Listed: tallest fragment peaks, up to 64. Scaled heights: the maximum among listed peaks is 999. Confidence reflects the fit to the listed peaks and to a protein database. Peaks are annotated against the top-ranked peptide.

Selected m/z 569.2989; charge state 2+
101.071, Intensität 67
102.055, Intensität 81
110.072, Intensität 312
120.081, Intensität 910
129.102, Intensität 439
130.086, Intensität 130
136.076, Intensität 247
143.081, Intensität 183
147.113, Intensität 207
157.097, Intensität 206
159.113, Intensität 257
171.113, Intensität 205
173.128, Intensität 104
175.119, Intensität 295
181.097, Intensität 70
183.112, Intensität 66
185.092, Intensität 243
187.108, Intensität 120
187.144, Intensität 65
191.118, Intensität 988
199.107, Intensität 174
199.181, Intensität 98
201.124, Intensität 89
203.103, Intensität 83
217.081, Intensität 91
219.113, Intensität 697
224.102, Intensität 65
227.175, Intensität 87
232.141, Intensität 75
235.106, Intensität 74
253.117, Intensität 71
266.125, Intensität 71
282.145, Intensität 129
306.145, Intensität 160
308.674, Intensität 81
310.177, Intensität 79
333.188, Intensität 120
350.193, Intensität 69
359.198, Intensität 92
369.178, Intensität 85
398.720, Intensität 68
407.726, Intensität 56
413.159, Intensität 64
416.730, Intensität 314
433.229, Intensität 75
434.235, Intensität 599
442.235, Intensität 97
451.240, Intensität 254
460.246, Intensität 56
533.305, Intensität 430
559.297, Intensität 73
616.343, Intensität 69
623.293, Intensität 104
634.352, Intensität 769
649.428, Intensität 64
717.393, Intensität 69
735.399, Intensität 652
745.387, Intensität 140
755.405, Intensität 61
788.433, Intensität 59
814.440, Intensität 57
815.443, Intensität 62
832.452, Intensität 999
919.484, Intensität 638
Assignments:
832.452: y8
191.118: a2
120.081: immonium F
634.352: y6
219.113: b2
735.399: y7
919.484: y9
434.235: y4
533.305: y5
416.730: y8++
175.119: y1
451.240: y9-H2O++
185.092: SP internal
157.097: SP-CO internal
171.113: PT-CO internal
199.107: PT internal
306.145: b3
333.188: y3
173.128: TV-CO internal
359.198: y7-H2O++
201.124: TV internal
203.103: TT internal
308.674: y6-H2O++
232.141: y2
235.106: FS internal
181.097: PT-H2O internal
717.393: y7-H2O
616.343: y6-H2O
183.112: TV-H2O internal
814.440: y8-H2O
460.246: y9++
407.726: y8-H2O++
Best candidate: AFSPTTVTTGR, probability 99%
Modified residues: none
Monoisotopic mass: 1136.5826 Da
Mass error: +0.6 ppm
Bond coverage: 9 of 10
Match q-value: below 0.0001
Order not fixed by the main ion series: A1-F2

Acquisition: Material from Drosophila melanogaster was analysed. The proteins underwent trypsin digestion. Data were collected with HCD fragmentation on Q Exactive.